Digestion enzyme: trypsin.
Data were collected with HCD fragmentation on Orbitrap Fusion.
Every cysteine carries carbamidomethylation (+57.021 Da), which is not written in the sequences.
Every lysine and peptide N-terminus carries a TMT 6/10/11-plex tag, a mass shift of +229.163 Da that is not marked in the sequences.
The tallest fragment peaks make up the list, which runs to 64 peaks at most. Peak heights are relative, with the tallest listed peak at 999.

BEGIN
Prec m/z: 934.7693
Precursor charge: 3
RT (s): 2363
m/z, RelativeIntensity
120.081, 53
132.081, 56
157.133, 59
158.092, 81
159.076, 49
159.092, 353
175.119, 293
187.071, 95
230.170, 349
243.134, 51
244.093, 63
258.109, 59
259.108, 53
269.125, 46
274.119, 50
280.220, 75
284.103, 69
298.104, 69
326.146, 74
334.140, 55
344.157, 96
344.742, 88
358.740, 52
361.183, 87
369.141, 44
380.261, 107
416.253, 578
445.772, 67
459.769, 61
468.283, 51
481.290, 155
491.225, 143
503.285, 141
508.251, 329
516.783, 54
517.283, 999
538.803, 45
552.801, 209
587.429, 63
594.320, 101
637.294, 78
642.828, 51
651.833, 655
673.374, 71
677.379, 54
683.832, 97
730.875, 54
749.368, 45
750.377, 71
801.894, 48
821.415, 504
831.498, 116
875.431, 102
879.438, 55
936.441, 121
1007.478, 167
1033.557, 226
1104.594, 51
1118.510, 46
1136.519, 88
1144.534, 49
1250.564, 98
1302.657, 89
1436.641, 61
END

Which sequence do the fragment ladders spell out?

The precursor ion at m/z 934.7693 carries charge 3+, so its neutral mass is 2801.286 Da.

The y ions, taken from the C-terminus, build up from water plus a proton (19.018):
y1 175.119: +156.101 = R
y(n) 361.183: +186.064 = a gap that may be W, or A + D, or E + G (this step gives no order)
y(n) 508.251: +147.068 = F
y(n) 637.294: +129.043 = E
y(n) 750.377: +113.083 = L/I
y(n) 821.415: +71.038 = A
y(n) 936.441: +115.026 = D
y(n) 1007.478: +71.037 = A
y(n) 1136.519: +129.041 = E
y(n) 1250.564: +114.045 = N
y(n) 1436.641: +186.077 = W
Delta (MH+ - last y): 1365.65 = an unread stretch

The b series is read from the N-terminus and starts from a proton (1.007):
b1 587.429: +586.422 = K(+229.16) with the terminal +229.16
b3 831.498: +244.069 = a gap that may be D + E, or M(+15.99) + P (this step gives no order)
b5 1033.557: +202.059 = a gap that may be A + M, or D + S (this step gives no order)
b6 1104.594: +71.037 = A

Between the cleavages of b 1104.594 and y 1436.641, by the precursor mass: 262.07 = a gap that may be D + M(+15.99), or M + M (this step gives no order)

Putting the steps together: K[244.069 Da][202.059 Da]A[262.07 Da]WNEADALEF[186.064 Da]R. This is not a full sequence. Mass does not tell L from I, so L stands for either.

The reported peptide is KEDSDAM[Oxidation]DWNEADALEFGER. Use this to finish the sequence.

- ED: calculated 244.070, observed 244.069
- SD: calculated 202.059, observed 202.059
- M[Oxidation]D: calculated 262.062, observed 262.07
- GE: calculated 186.064, observed 186.064
Its calculated mass is 2801.286 Da, and the precursor gives 2801.286.

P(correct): 99%
Labelled peaks: 175.119 -> y1, 361.183 -> y3, 508.251 -> y4, 637.294 -> y5, 750.377 -> y6, 821.415 -> y7, 936.441 -> y8, 1007.478 -> y9, 1136.519 -> y10, 1250.564 -> y11, 1436.641 -> y12, 587.429 -> b1, 358.740 -> b2(2+), 831.498 -> b3, 416.253 -> b3(2+), 459.769 -> b4(2+), 1033.557 -> b5, 517.283 -> b5(2+), 1104.594 -> b6, 552.801 -> b6(2+), 683.832 -> b8(2+), 158.092 -> y1-NH3, 344.157 -> y3-NH3, 491.225 -> y4-NH3, 1118.510 -> y10-H2O, 1302.657 -> b8-CH4SO, 159.076 -> DA-CO internal, 187.071 -> DA internal, 243.134 -> LE internal, 244.093 -> NE internal, 258.109 -> ADA internal, 334.140 -> EFG internal, 120.081 -> immonium F, 159.092 -> immonium W, 230.170 -> tag ion